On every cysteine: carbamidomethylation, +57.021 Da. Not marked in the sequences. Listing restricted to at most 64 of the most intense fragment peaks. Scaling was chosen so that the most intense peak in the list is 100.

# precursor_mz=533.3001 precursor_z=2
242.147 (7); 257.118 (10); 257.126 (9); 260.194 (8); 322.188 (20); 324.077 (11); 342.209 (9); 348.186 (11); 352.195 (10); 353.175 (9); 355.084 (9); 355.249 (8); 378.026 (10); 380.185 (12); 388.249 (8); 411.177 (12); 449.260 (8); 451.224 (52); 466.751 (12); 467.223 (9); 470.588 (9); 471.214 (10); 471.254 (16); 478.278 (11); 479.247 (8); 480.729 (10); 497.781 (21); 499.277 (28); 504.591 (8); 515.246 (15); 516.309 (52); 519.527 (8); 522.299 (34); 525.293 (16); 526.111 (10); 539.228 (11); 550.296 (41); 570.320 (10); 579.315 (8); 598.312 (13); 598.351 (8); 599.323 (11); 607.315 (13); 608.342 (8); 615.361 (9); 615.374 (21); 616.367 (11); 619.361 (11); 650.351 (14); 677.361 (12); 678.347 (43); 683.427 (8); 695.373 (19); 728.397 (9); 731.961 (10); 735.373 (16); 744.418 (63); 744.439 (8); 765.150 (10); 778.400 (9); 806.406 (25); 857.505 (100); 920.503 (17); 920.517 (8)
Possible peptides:
1) AHLEVQQLK: 99%
Mods: none
Precursor mass error: -11.4 ppm
Explained intensity: 52%
Cleavages seen: 7 of 8
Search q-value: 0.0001
Explained peaks:
242.147 → QL internal
260.194 → y2+
322.188 → b3+
388.249 → y3+
451.224 → b4+
497.781 → y8++
499.277 → y4-NH3+
516.309 → y4+
522.299 → a5+
550.296 → b5+
598.351 → y5-NH3+
615.374 → y5+
650.351 → a6+
678.347 → b6+
744.418 → y6+
806.406 → b7+
857.505 → y7+

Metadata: Conditions of this sample: organism: Macaca fascicularis; material: sperm. Proteolysis: trypsin. The instrument used was timsTOF Pro.